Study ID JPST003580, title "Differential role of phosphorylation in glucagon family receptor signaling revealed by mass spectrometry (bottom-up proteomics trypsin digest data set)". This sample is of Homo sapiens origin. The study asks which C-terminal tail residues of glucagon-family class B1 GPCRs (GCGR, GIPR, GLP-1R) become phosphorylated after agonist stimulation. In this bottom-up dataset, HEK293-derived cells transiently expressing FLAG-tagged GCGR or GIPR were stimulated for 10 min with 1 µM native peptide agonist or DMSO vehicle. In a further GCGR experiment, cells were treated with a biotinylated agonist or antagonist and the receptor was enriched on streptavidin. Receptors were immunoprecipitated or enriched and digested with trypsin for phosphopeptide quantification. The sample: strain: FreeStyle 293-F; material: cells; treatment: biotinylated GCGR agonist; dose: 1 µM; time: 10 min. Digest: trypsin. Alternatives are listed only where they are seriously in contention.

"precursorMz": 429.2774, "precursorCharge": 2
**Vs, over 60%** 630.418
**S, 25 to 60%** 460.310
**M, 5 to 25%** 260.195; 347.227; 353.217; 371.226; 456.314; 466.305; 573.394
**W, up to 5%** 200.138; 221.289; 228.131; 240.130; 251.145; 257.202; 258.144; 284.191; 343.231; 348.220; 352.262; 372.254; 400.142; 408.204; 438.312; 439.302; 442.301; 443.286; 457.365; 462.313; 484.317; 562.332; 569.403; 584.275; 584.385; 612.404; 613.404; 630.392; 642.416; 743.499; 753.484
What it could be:
1. [Carbamidomethyl]-GLGILSLK	0.85
Mods: carbamidomethylation on the N-terminus | Formula: C39H72N10O11 | Theoretical neutral mass: 856.5382 Da | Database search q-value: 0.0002 | Protein match: Stalled ribosome sensor GCN1 (GCN1, Q92616) | Position in protein: 1407-1414 | Organism: Homo sapiens
Fragment annotation: 200.138 is a_2, 228.131 is b_2, 260.195 is y_2, 347.227 is y_3, 371.226 is internal GILS, 372.254 is y_7²⁺, 442.301 is y_4-H2O, 443.286 is y_4-NH3, 460.310 is y_4, 573.394 is y_5, 612.404 is y_6-H2O, 630.418 is y_6, 743.499 is y_7